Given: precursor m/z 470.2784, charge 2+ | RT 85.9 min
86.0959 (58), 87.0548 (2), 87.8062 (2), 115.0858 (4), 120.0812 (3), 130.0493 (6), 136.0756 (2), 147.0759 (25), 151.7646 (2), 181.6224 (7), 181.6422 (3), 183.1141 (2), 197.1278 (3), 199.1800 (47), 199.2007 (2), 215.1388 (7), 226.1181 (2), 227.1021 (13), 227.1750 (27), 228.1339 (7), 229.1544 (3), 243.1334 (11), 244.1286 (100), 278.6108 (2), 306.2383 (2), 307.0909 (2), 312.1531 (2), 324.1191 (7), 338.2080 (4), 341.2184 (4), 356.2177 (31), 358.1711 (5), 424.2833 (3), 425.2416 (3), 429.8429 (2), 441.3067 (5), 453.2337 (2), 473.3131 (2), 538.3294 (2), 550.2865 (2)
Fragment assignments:
mz,ion
244.1286,y2
86.0959,immonium L/I
199.1800,a2
356.2177,b3
227.1750,b2
147.0759,y1
227.1021,y2-17
243.1334,IE internal
228.1339,LN internal
215.1388,IE-28 internal
130.0493,y1-17
358.1711,y3
341.2184,ILN internal
338.2080,b3-18
87.0548,immonium N
226.1181,y2-18
Top candidate: LIEILNPQ
Confidence: 95%
PTMs: none; Formula: C43H74N10O13; Theoretical neutral mass: 938.5437 Da; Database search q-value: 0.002; Termini: one end was not made by the enzyme; Order taken from the database: none

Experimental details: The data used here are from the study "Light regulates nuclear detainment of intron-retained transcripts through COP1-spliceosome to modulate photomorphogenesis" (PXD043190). In terms of species, the sample is from Arabidopsis thaliana. Experimental condition: genotype: DCS2 overexpression (YFP tag); treatment: immunoprecipitation bait DCS2 (YFP tag). Protease for the digest: trypsin. Setup: Orbitrap Fusion, HCD.